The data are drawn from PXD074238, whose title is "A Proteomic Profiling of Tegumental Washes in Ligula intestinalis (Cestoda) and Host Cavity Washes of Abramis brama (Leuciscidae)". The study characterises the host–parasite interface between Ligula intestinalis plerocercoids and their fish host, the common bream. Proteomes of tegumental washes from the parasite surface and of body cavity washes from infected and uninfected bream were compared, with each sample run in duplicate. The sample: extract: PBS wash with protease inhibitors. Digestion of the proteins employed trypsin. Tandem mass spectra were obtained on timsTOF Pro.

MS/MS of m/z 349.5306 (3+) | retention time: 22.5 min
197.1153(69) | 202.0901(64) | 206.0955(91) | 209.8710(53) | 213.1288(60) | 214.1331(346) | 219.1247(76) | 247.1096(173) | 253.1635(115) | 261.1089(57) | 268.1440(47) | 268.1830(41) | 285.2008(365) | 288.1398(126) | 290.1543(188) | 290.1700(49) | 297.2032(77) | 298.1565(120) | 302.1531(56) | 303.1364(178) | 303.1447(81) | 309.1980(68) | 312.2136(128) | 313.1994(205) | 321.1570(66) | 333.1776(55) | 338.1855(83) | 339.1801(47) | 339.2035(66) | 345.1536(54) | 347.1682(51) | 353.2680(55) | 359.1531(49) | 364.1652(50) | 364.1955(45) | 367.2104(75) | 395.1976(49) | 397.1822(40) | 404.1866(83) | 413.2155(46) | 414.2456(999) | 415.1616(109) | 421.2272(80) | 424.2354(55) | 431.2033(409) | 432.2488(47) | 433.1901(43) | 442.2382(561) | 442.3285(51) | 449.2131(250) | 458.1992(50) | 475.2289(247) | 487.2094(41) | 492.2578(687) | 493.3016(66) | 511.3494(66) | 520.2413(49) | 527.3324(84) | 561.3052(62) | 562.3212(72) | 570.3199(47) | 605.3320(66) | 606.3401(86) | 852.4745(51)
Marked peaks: 338.1855 (y2+ +YR), 421.2272 (y3+ +T[Dehydrated]), 492.2578 (y4+ +A), 605.3320 (y5+ +L), 214.1331 (b2+ +GR), 313.1994 (b3+ +V), 442.2382 (b4+ +E), 321.1570 (y2-NH3+), 404.1866 (y3-NH3+), 475.2289 (y4-NH3+), 424.2354 (b4-H2O+), 285.2008 (a3+), 414.2456 (a4+)
Peptide matches:
1. GRVELAT[Dehydrated]YR [90%]
Mods: dehydration on T7 | Formula: C46H75N15O13 | Calculated monoisotopic mass: 1045.5669 Da | Matched intensity: 48% | Measured neutral mass: 1045.570 Da